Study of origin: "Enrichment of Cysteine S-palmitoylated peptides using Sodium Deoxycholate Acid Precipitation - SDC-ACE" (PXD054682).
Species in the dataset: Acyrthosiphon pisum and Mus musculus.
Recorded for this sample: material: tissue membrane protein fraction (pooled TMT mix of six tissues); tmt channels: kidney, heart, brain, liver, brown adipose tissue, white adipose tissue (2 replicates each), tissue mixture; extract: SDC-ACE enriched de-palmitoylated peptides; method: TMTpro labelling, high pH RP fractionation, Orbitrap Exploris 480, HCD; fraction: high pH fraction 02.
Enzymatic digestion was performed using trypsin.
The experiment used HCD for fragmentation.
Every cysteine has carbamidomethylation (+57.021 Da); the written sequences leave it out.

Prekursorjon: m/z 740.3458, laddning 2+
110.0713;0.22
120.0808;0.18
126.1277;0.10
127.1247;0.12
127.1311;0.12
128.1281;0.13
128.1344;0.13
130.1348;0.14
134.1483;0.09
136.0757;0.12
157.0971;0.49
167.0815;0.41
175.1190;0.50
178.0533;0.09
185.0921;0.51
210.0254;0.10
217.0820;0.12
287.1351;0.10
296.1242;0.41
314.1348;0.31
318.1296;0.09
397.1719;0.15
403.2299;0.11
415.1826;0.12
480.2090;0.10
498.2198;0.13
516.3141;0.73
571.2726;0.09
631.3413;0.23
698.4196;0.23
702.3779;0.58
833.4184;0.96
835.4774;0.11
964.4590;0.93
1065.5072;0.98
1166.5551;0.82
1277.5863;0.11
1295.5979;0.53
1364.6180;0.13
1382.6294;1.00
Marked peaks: [(157.10, "a2"), (167.08, "b2-H2O"), (175.12, "y1"), (185.09, "b2"), (217.08, "int. SE"), (287.14, "y2-NH3"), (296.12, "b3-H2O"), (314.13, "b3"), (318.13, "int. SET"), (397.17, "b4-H2O"), (403.23, "y3"), (415.18, "b4"), (498.22, "b5-H2O"), (516.31, "y4"), (631.34, "y5"), (702.38, "y6"), (833.42, "y7"), (964.46, "y8"), (1065.51, "y9"), (1166.56, "y10"), (1277.59, "y11-H2O"), (1295.60, "y11"), (1364.62, "y12-H2O"), (1382.63, "y12")]
Peptide: PSETTMMADIVER (0.99)
Theoretical neutral mass: 1478.6745 Da; Share of listed intensity explained: 84%; Bonds covered: 11 of 12; Source protein: Dimethylaniline monooxygenase [N-oxide-forming] 2 (Fmo2, Q8K2I3); Precursor neutral mass: 1478.677 Da; Specificity: one end was not made by the enzyme; Order not fixed by the main ion series: V11-E12